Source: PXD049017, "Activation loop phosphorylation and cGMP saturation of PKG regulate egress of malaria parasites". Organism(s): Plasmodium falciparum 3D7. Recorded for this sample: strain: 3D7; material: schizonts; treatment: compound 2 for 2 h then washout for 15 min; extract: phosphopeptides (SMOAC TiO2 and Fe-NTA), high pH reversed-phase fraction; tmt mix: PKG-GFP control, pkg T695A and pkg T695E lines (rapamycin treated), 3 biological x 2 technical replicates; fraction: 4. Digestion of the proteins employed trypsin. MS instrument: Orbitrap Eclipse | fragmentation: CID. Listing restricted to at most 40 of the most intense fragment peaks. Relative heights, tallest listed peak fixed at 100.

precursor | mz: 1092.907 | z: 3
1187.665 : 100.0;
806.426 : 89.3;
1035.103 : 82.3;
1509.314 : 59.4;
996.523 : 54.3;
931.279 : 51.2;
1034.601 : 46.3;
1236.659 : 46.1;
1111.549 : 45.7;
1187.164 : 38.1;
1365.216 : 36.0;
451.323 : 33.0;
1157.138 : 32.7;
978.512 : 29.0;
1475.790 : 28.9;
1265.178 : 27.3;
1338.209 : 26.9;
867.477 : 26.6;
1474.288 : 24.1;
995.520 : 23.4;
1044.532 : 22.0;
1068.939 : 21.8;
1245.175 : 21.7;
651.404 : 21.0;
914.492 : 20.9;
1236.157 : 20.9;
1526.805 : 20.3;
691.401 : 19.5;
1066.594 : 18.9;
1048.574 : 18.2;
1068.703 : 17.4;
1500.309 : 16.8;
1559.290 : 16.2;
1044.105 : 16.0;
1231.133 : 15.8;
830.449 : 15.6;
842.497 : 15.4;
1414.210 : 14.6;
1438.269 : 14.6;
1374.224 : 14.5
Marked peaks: y_1 = 451.32, y_3 = 651.40, b_4 = 691.40, b_5 = 806.43, y_5 = 867.48, y_6-H2O = 978.51, y_6 = 996.52, b_11-H3PO4(2+) = 1034.60, b_11-H3PO4(2+)+i = 1035.10, y_7 = 1111.55, y_13-H3PO4(2+) = 1187.16, y_13-H3PO4(2+)+i = 1187.67, y_13(2+) = 1236.16, y_13(2+)+i = 1236.66
Candidate: [TMTpro]-SLGEDNK[TMTpro]S[Phospho]VK[TMTpro]DDESEAEK[TMTpro]
Posterior probability: 90%
Alternatives: none
Molecular formula: C111[13C]28H231N26[15N]8O52P; Intensity explained: 52%; Backbone bonds with an ion: 7 of 17; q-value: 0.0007; Protein: RNA-binding protein musashi, putative (PF3D7_0916700, Q8I2Y5); Protein positions: 82-99; Taxon: Plasmodium falciparum; Precursor neutral mass: 3275.699 Da; Order not shown by the fragments: S1-E4, N6-D11, S14-E15, A16-E17